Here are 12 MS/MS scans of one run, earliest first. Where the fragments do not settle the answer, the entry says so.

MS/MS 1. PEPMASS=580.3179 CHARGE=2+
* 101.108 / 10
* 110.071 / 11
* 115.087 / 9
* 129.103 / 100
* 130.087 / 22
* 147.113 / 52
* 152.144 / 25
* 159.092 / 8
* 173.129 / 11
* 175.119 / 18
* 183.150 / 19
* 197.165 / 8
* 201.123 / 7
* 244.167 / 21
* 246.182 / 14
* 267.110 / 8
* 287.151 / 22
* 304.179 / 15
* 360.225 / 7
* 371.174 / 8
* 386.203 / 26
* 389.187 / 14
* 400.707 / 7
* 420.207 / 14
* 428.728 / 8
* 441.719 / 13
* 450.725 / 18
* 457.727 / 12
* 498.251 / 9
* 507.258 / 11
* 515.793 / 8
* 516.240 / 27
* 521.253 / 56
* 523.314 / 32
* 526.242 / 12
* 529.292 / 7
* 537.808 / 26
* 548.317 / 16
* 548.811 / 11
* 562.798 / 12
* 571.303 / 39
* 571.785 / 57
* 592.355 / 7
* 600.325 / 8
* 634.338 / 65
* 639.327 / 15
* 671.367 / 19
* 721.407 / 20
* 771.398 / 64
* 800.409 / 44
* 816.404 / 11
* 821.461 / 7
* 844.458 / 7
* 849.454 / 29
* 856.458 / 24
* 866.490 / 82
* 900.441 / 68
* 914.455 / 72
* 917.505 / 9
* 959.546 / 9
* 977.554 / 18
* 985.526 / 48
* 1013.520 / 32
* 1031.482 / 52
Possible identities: {"FRPQAAENVK": "high, 99%"}
Backbone bonds with an ion: 7 of 9
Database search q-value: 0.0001
Precursor neutral mass: 1158.621 Da
Annotation:
m/z 101.11: immonium K
m/z 129.10: y1-H2O
m/z 130.09: y1-NH3
m/z 147.11: y1
m/z 246.18: y2
m/z 287.15: b2-NH3
m/z 304.18: b2
m/z 360.23: y3
m/z 400.71: b7^2+
m/z 428.73: y8^2+
m/z 457.73: b8^2+
m/z 498.25: b9-H2O^2+
m/z 507.26: b9^2+
m/z 529.29: b4
m/z 571.30: parent-H2O^2+
m/z 600.33: b5
m/z 671.37: b6
m/z 800.41: b7
m/z 856.46: y8
m/z 914.46: b8
m/z 985.53: a9
m/z 1013.52: b9
Probable co-eluting peptide: KMEHLTMNR (2+, m/z 580.29): y1 175.12, b3 389.19, y3 420.21, y4 521.25, y5 634.34, b5 639.33, y6 771.40, y7 900.44, y8 1031.48

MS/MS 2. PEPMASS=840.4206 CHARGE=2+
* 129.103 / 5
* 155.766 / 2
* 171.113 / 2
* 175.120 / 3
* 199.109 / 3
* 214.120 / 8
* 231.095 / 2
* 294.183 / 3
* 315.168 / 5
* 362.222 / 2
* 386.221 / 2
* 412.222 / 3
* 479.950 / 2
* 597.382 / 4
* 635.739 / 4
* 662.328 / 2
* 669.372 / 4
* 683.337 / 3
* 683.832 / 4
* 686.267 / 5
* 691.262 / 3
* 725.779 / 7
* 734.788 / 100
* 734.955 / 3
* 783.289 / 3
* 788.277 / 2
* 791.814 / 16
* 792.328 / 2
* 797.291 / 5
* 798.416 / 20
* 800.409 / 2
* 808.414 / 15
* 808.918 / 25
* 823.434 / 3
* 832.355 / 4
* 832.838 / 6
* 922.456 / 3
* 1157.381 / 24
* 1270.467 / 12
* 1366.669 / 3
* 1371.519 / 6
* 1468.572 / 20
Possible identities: {"KGEPQAFLM[Oxidation]GNSATGR": "fairly high, 90%"}
Backbone bonds with an ion: 5 of 15
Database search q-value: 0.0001
Precursor neutral mass: 1678.827 Da
Annotation:
m/z 175.12: y1
m/z 315.17: b3
m/z 386.22: y4-H2O
m/z 412.22: b4
m/z 662.33: y7
m/z 683.34: y13^2+
m/z 683.83: y13^2+ isotope
m/z 808.41: parent-CH4SO^2+
m/z 808.92: parent-CH4SO^2+ isotope
m/z 922.46: y9

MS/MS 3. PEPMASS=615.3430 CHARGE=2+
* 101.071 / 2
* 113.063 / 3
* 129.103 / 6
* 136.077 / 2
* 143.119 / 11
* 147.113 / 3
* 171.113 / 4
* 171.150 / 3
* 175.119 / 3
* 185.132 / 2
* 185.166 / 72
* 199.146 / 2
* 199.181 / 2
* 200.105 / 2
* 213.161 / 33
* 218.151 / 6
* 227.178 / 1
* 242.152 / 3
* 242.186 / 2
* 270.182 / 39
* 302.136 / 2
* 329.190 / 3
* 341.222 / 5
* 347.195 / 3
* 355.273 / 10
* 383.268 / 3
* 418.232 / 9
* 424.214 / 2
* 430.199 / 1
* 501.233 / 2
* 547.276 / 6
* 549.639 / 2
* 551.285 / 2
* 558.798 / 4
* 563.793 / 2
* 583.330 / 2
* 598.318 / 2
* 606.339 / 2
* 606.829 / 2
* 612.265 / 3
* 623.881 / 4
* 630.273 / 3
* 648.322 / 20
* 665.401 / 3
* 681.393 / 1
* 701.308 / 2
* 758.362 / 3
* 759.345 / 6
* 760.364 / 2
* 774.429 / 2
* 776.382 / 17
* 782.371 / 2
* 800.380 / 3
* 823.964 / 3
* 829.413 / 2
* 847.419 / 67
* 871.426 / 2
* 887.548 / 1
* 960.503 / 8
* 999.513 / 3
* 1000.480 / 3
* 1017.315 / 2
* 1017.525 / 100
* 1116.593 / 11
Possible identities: {"IVGIAQTEAEAK": "high, 99%"}
Backbone bonds with an ion: 11 of 11
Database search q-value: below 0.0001
Precursor neutral mass: 1228.671 Da
Annotation:
m/z 101.07: immonium Q
m/z 129.10: y1-H2O
m/z 143.12: int. GI-CO
m/z 147.11: y1
m/z 171.11: int. GI
m/z 185.17: a2
m/z 200.11: int. AQ
m/z 213.16: b2
m/z 218.15: y2
m/z 242.15: int. GIA
m/z 242.19: a3
m/z 270.18: b3
m/z 302.14: int. TEA
m/z 341.22: int. VGIA
m/z 347.20: y3
m/z 355.27: a4
m/z 383.27: b4
m/z 418.23: y4
m/z 424.21: y8^2+
m/z 547.28: y5
m/z 558.80: y11^2+
m/z 606.34: parent-H2O^2+
m/z 606.83: parent-NH3^2+
m/z 648.32: y6
m/z 665.40: b7-H2O
m/z 776.38: y7
m/z 829.41: y8-H2O
m/z 847.42: y8
m/z 960.50: y9
m/z 999.51: y10-H2O
m/z 1017.53: y10
m/z 1116.59: y11

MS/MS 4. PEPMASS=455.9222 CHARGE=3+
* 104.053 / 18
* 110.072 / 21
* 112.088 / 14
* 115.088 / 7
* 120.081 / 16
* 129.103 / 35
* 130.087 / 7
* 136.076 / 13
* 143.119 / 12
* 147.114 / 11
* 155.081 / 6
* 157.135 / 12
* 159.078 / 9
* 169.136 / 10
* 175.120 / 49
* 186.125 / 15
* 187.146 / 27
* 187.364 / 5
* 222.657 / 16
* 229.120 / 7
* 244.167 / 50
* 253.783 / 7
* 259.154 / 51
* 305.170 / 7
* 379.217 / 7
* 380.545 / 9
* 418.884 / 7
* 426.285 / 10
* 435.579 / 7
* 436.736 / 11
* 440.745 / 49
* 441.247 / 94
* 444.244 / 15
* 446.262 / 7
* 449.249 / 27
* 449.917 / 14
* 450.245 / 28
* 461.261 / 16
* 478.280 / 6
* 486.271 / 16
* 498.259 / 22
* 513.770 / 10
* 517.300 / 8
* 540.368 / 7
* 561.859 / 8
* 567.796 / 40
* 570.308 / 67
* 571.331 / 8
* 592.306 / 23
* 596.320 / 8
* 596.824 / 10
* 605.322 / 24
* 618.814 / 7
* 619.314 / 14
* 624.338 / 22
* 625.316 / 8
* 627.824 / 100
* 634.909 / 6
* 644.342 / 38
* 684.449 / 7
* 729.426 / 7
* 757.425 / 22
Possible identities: {"TLRDTGLMFRR": "high, 99%"}
Backbone bonds with an ion: 5 of 10
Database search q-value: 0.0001
Precursor neutral mass: 1364.745 Da
Annotation:
m/z 104.05: immonium M
m/z 112.09: immonium R-NH3
m/z 120.08: immonium F
m/z 175.12: y1
m/z 186.13: b3^2+
m/z 187.15: a2
m/z 305.17: y4^2+
m/z 379.22: b7^2+
m/z 440.75: y7^2+
m/z 449.92: parent-H2O^3+
m/z 450.25: parent-NH3^3+
m/z 461.26: y3-NH3
m/z 486.27: b4
m/z 498.26: y8^2+
m/z 567.80: y9-NH3^2+
m/z 592.31: y4-NH3
m/z 596.32: b10^2+
m/z 596.82: b10^2+ isotope
m/z 624.34: y10-NH3^2+
m/z 644.34: b6
m/z 729.43: a7
m/z 757.43: b7

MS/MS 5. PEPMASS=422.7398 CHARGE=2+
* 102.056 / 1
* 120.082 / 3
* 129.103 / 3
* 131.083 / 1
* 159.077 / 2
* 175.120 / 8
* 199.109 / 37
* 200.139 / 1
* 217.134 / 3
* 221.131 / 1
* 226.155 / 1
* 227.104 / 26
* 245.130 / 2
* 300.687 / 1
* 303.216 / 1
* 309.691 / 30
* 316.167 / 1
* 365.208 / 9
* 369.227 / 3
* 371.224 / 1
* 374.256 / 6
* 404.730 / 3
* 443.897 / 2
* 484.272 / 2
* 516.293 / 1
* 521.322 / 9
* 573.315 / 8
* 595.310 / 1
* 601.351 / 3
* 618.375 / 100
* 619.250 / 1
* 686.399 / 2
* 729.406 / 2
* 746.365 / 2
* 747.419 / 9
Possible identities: {"SALGFPPR": "fairly high, 90%"}
Backbone bonds with an ion: 5 of 7
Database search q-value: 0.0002
Precursor neutral mass: 843.465 Da
Annotation:
m/z 120.08: immonium F
m/z 131.08: a2
m/z 159.08: b2
m/z 175.12: y1
m/z 369.23: y3
m/z 516.29: y4
m/z 573.32: y5
m/z 686.40: y6

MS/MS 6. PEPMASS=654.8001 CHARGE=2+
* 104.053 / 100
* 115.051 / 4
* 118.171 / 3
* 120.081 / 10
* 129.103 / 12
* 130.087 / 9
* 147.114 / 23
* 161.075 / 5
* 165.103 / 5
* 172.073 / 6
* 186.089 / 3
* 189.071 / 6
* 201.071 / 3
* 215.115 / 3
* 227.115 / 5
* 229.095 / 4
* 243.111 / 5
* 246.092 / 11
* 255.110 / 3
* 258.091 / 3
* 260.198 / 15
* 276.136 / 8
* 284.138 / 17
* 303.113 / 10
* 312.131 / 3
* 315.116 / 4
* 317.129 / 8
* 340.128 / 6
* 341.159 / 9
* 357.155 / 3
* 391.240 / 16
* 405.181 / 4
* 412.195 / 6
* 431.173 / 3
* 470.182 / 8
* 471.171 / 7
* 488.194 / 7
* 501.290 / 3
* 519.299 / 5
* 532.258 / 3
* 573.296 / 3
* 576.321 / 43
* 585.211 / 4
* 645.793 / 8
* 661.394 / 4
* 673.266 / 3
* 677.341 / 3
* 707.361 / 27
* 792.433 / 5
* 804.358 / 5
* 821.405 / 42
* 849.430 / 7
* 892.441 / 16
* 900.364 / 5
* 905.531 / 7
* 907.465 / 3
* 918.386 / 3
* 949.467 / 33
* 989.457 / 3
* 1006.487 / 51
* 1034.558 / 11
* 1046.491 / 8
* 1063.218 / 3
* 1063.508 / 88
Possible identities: {"GGMGGGANMGQMLK": "high, 99%"}
Backbone bonds with an ion: 12 of 13
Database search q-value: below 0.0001
Precursor neutral mass: 1307.586 Da
Annotation:
m/z 104.05: immonium M
m/z 115.05: b2
m/z 129.10: y1-H2O
m/z 130.09: y1-NH3
m/z 147.11: y1
m/z 161.08: int. GM-CO
m/z 172.07: int. GGG
m/z 186.09: int. AN
m/z 189.07: int. GM
m/z 243.11: int. GAN
m/z 246.09: b3
m/z 260.20: y2
m/z 303.11: b4
m/z 317.13: int. ANM
m/z 391.24: y3
m/z 431.17: int. NMGQ
m/z 470.18: b7-H2O
m/z 488.19: b7
m/z 501.29: y4-H2O
m/z 519.30: y4
m/z 532.26: y11^2+
m/z 576.32: y5
m/z 585.21: b8-NH3
m/z 645.79: parent-H2O^2+
m/z 707.36: y6
m/z 821.41: y7
m/z 892.44: y8
m/z 949.47: y9
m/z 989.46: y10-NH3
m/z 1006.49: y10
m/z 1046.49: y11-NH3
m/z 1063.51: y11
Probable co-eluting peptide: FQELMEKISGK (2+, m/z 655.35): b2 276.14, b3 405.18, y6 661.39, y7 792.43, y9 1034.56

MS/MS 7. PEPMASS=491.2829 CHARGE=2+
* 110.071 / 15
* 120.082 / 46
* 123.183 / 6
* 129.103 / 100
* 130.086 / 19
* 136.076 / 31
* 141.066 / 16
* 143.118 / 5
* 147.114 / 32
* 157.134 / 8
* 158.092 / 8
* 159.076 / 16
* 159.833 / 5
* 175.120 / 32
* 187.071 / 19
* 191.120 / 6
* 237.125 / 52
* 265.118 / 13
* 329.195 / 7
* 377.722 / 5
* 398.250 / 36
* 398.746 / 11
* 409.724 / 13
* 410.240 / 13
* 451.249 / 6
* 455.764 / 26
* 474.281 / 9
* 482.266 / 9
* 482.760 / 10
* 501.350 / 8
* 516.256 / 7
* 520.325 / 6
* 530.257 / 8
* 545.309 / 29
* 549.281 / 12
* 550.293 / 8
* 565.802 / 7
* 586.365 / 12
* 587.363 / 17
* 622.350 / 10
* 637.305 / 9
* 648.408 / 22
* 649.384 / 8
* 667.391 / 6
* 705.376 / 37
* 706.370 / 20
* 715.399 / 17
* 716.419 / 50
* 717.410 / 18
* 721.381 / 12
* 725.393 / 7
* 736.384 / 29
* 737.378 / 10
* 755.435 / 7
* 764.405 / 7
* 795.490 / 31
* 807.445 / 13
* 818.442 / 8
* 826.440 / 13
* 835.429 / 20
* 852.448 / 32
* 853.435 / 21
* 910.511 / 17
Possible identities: {"ADFFRVVK": "high, 99%"}
Backbone bonds with an ion: 7 of 7
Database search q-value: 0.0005
Precursor neutral mass: 980.551 Da
Annotation:
m/z 120.08: immonium F
m/z 129.10: y1-H2O
m/z 130.09: y1-NH3
m/z 147.11: y1
m/z 159.08: a2
m/z 187.07: b2
m/z 398.25: y6^2+
m/z 455.76: y7^2+
m/z 482.27: parent-H2O^2+
m/z 482.76: parent-NH3^2+
m/z 501.35: y4
m/z 637.31: b5
m/z 648.41: y5
m/z 736.38: b6
m/z 795.49: y6
m/z 807.45: a7
m/z 835.43: b7
m/z 910.51: y7

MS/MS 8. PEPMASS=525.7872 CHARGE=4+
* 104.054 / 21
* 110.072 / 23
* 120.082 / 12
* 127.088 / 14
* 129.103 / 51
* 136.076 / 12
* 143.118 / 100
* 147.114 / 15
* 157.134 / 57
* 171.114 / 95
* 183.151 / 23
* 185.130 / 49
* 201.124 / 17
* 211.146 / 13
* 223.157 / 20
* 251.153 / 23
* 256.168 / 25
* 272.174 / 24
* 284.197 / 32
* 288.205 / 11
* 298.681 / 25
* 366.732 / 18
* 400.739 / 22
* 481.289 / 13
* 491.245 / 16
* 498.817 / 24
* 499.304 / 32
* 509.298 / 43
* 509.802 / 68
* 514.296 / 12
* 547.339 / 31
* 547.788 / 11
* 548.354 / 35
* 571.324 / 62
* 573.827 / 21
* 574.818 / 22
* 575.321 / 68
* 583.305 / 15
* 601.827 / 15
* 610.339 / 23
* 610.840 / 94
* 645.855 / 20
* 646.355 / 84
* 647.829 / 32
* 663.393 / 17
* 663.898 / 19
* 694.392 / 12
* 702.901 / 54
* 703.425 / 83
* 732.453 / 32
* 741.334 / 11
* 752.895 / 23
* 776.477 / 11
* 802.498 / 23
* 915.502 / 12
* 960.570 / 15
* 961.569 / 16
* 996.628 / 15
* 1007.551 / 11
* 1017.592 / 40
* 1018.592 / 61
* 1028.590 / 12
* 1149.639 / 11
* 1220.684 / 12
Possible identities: {"TRAGLPPLEAIYTAEDARR": "fairly high, 90%"}
Backbone bonds with an ion: 6 of 18
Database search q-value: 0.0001
Precursor neutral mass: 2099.120 Da
Annotation:
m/z 136.08: immonium Y
m/z 298.68: b6^2+
m/z 481.29: b5-H2O
m/z 491.25: y8^2+
m/z 499.30: b5
m/z 547.79: y9^2+
m/z 583.31: y10^2+
m/z 647.83: y11^2+
m/z 752.90: y13^2+
Probable co-eluting peptide: AVLAAMGGTVGVFKPR (3+, m/z 525.30): b2 171.11, y2 272.17, b3 284.20, y4 547.34, y7 802.50, y9 960.57, y10 1017.59

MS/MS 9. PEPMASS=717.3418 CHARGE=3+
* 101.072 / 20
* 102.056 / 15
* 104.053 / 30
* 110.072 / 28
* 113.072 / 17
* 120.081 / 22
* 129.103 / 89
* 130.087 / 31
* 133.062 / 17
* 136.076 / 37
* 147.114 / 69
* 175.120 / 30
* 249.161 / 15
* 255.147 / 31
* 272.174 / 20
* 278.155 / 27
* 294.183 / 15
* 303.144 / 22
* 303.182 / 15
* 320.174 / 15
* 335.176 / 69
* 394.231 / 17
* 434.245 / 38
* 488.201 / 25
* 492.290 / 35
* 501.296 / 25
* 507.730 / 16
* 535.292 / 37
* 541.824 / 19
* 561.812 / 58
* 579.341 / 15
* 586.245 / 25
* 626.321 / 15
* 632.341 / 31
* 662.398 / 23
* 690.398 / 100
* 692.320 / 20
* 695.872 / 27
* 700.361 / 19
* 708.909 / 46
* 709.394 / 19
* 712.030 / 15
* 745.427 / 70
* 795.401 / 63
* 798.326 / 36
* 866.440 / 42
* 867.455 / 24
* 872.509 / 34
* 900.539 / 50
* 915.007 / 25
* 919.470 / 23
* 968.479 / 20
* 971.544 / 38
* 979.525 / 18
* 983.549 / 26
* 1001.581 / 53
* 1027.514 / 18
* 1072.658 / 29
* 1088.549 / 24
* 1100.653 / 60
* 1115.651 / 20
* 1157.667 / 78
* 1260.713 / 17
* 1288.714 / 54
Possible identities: {"AQM[Oxidation]HQGEPFELAYSEIQR": "fairly high, 90%"}
Backbone bonds with an ion: 7 of 17
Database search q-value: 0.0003
Precursor neutral mass: 2149.004 Da
Annotation:
m/z 101.07: immonium Q
m/z 102.06: immonium E
m/z 104.05: immonium M
m/z 110.07: immonium H
m/z 120.08: immonium F
m/z 136.08: immonium Y
m/z 175.12: y1
m/z 303.18: y2
m/z 586.25: b10^2+
m/z 632.34: y5
m/z 795.40: y6
m/z 798.33: b7
m/z 866.44: y7
m/z 979.53: y8
Probable co-eluting peptide: YRISGIPITVGMK (2+, m/z 717.92): y1 147.11, y2 278.16, b2 320.17, y3 335.18, y4 434.25, y5 535.29, b6 690.40, y7 745.43, b8 900.54, b9 1001.58, b10 1100.65, y11 1115.65, b11 1157.67, b12 1288.71

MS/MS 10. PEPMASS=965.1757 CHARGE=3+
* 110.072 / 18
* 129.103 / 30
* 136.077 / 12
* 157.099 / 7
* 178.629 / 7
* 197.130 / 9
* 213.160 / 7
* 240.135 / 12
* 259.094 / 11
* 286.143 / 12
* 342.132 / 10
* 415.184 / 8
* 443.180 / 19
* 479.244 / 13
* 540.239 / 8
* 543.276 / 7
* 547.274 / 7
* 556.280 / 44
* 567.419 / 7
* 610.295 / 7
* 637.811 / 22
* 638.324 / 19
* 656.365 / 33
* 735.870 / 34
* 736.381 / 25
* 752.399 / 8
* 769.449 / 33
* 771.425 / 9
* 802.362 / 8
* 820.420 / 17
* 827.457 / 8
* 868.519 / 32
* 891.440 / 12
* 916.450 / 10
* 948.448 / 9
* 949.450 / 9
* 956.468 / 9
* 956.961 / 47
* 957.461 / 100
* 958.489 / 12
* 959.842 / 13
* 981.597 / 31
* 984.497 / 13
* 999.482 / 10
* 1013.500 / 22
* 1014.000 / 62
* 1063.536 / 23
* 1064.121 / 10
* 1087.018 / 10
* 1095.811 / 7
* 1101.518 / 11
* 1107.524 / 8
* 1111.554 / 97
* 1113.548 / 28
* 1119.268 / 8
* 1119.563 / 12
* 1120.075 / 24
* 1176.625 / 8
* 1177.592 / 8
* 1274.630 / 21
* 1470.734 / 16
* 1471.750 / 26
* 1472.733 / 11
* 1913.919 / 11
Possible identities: {"GVEEKLLVLPDETPVYPGHGESTTIGR": "high, 99%"}
Backbone bonds with an ion: 13 of 26
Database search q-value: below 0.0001
Precursor neutral mass: 2892.505 Da
Annotation:
m/z 110.07: immonium H
m/z 129.10: a2
m/z 136.08: immonium Y
m/z 157.10: b2
m/z 197.13: int. PV
m/z 213.16: int. LV
m/z 259.09: int. EE
m/z 286.14: b3
m/z 342.13: int. PDE
m/z 415.18: b4
m/z 443.18: int. PDET
m/z 479.24: y9^2+
m/z 543.28: b5
m/z 547.27: y11-H2O^2+
m/z 556.28: y11^2+
m/z 637.81: y12^2+
m/z 656.37: b6
m/z 735.87: y14^2+
m/z 752.40: b14-NH3^2+
m/z 769.45: b7
m/z 820.42: y8
m/z 868.52: b8
m/z 948.45: y18-NH3^2+
m/z 956.96: y18^2+
m/z 957.46: y18^2+ isotope
m/z 981.60: b9
m/z 1013.50: y19^2+
m/z 1111.55: y11
m/z 1119.56: y21^2+
m/z 1274.63: y12
m/z 1470.73: y14
m/z 1471.75: y14 isotope

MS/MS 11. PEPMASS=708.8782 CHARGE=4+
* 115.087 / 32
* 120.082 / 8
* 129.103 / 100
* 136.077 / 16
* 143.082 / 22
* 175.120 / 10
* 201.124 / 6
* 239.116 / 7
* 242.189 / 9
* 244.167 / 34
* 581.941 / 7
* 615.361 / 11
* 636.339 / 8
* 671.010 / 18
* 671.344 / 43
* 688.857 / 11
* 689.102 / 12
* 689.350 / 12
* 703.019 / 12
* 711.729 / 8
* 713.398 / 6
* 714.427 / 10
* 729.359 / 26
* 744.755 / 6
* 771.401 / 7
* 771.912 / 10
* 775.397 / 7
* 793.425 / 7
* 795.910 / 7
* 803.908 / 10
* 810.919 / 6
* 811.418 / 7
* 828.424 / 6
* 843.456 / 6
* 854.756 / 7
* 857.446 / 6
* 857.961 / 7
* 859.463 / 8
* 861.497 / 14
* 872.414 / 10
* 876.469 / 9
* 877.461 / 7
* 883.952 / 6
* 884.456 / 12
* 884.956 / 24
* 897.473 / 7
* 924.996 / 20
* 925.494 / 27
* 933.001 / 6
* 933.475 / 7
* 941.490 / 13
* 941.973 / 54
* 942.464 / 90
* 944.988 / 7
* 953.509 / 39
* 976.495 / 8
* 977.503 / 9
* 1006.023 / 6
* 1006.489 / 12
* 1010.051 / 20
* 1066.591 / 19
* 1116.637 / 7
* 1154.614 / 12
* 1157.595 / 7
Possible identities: {"AADGGTEVLLGPPYKFDKANIDRWAK": "low, 60%"}
Precursor neutral mass: 2831.484 Da
Annotation:
m/z 115.09: a2
m/z 120.08: immonium F
m/z 129.10: y1-H2O
m/z 136.08: immonium Y
m/z 143.08: b2
m/z 201.12: y2-NH3
m/z 876.47: y14^2+
m/z 897.47: y24^3+
m/z 925.00: y15^2+
m/z 925.49: y15^2+ isotope
m/z 944.99: y16-NH3^2+
m/z 953.51: y16^2+
m/z 1010.05: y17^2+
m/z 1066.59: y18^2+

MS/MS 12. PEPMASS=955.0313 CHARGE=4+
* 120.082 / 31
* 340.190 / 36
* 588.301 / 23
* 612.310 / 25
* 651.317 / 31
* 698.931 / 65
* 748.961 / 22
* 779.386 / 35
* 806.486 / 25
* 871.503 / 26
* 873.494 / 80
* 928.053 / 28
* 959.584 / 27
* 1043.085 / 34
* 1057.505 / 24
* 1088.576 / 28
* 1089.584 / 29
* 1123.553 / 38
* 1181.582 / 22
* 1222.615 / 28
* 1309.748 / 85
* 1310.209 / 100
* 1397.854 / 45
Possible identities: {"FTPLEPGQETVPPNNLDLIMDVPLQVSVELGKAKK": "low, 60%"}
Precursor neutral mass: 3816.096 Da
Annotation:
m/z 120.08: immonium F
m/z 340.19: int. PLE
m/z 588.30: b5
m/z 651.32: int. PPNNLD
m/z 698.93: y13^2+
m/z 871.50: y16^2+
m/z 873.49: y24^3+
m/z 928.05: y17^2+
m/z 959.58: y9
m/z 1181.58: b11-H2O
m/z 1309.75: y24^2+

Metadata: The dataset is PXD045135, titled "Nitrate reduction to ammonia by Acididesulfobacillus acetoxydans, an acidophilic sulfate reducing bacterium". The sample derives from Acididesulfobacillus acetoxydans. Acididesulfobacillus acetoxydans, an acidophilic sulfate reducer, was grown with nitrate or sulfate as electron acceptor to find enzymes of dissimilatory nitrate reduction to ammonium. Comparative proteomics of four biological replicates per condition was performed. Sample conditions: strain: DSM 29876; material: cells; medium: anoxic basal medium with glycerol and yeast extract; time: mid-exponential phase; treatment: sulfate as electron acceptor (20 mM sulfate). Cleavage enzyme: trypsin. Data were collected with HCD fragmentation on Orbitrap Exploris 480.